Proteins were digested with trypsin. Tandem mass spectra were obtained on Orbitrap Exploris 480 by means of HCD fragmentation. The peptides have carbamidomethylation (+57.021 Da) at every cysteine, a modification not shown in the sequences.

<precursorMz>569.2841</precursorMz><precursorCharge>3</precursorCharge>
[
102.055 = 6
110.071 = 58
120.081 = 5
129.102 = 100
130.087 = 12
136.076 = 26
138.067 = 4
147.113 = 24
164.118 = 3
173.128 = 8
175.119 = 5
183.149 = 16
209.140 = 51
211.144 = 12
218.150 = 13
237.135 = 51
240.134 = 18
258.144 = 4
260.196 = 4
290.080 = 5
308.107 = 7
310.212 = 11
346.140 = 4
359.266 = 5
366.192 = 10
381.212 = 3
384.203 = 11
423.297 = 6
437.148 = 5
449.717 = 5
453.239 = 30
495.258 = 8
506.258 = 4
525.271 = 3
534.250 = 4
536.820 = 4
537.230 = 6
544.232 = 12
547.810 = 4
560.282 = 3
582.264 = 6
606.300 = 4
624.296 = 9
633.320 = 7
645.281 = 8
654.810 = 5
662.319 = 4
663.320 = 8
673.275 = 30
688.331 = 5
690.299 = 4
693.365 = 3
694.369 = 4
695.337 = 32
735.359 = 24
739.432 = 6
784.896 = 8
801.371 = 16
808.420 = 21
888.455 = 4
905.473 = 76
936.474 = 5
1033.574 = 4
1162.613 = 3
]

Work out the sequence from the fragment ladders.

Precursor m/z 569.2841 at 3+ works out to 1704.830 Da neutral mass.

y ions: C-terminus first, starting mass water plus a proton (19.018):
y1 147.113: +128.095 = K
y2 218.150: +71.037 = A
y3 381.212: +163.062 = Y
y4 495.258: +114.046 = N
y5 624.296: +129.038 = E
y6 695.337: +71.041 = A
y7 808.420: +113.083 = L/I
y8 905.473: +97.053 = P
y9 1033.574: +128.101 = K
y10 1162.613: +129.039 = E
Final y -> MH+: 543.22 = a stretch of undetermined residues

b series from the N-terminal end, starting value H+ (1.007):
b2 237.135: +236.128 = perhaps H + V (order unknown)
b3 384.203: +147.068 = F
b4 544.232: +160.029 = C(+57.02)
b5 673.275: +129.043 = E
b6 801.371: +128.096 = K

Together the steps give [gap 236.128]FCEKPLAENYAK, with each open stretch written as its mass. Any L could be I.

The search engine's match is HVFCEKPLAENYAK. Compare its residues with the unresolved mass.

- HV: calculated 236.127, observed 236.128
Total: 1704.829 Da calculated, 1704.830 Da from the precursor.

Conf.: very high
Ion assignments:
102.055	imm E
110.071	imm H
120.081	imm F
129.102	y1-H2O
130.087	y1-NH3
136.076	imm Y
147.113	y1
183.149	int(PL-CO)
209.140	a2
211.144	int(PL)
218.150	y2
237.135	b2
240.134	int(EK-H2O)
258.144	int(EK)
290.080	int(CE)
308.107	int(FC)
366.192	b3-H2O
381.212	y3
384.203	b3
437.148	int(FCE)
449.717	b7++
453.239	y8++
495.258	y4
506.258	b8++
525.271	int(PLAEN)
544.232	b4
606.300	b10++
624.296	y5
645.281	a5
654.810	b11-NH3++
663.320	b11++
673.275	b5
688.331	int(PLAENY)
695.337	y6
735.359	y12++
784.896	y13++
801.371	b6
808.420	y7
888.455	y8-NH3
905.473	y8
1033.574	y9
1162.613	y10